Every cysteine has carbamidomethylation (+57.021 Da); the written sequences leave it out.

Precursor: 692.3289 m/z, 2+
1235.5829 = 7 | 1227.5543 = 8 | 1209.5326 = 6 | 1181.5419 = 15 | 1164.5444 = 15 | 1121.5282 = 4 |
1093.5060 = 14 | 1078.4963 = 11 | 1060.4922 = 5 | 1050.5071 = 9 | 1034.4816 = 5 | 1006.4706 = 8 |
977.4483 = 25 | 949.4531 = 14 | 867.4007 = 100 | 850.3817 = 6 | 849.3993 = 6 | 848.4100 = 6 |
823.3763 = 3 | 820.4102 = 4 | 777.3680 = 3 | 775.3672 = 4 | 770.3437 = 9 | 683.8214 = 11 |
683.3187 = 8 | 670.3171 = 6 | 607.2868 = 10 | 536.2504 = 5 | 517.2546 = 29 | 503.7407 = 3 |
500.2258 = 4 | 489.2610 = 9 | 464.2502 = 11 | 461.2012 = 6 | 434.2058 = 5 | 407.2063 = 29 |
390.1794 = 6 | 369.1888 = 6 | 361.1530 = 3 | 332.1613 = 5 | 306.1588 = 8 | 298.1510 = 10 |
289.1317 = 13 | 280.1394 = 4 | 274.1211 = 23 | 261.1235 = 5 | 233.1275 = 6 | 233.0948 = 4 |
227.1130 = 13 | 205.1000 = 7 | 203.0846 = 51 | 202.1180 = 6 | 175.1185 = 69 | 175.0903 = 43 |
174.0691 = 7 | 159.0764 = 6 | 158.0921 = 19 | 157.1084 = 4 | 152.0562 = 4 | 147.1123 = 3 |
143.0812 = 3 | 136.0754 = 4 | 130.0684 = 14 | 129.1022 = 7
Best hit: MAASRPYAETMR, probability 99%
Mods: none | Elemental formula: C57H94N18O18S2 | Precursor mass error: -0.2 ppm | Bonds covered: 10 of 11 | Protein's organism: Proteus mirabilis | Order not fixed by the main ion series: M1-A2
Fragment annotation:
136.0754: immonium Y
143.0812: int. AA
157.1084: y1-18
158.0921: y1-17
159.0764: int. AS
175.0903: a2
175.1185: y1
203.0846: b2
205.1000: int. TM-28
233.0948: int. TM
233.1275: int. PY-28
261.1235: int. PY
274.1211: b3
289.1317: y2-17
306.1588: y2
332.1613: int. PYA
361.1530: b4
390.1794: y3-17
407.2063: y3
434.2058: y7^2
461.2012: int. PYAE
489.2610: a5
500.2258: b5-17
503.7407: y8-17^2
517.2546: b5
536.2504: y4
607.2868: y5
683.3187: p-18^2
683.8214: p-18^2 iso1
770.3437: y6
777.3680: b7
820.4102: a8
848.4100: b8
850.3817: y7-17
867.4007: y7
949.4531: a9
977.4483: b9
1006.4706: y8-17
1050.5071: a10
1060.4922: b10-18
1078.4963: b10
1093.5060: y9-17
1164.5444: y10-17
1181.5419: a11
1209.5326: b11
1235.5829: y11-17

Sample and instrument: Species in the dataset: Candida albicans and Proteus mirabilis HI4320. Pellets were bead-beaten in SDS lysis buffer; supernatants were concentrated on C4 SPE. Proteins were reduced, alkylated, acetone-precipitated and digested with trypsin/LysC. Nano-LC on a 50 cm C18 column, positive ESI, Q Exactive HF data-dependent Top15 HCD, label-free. The digest was prepared with trypsin. The peptides were measured on Q Exactive HF.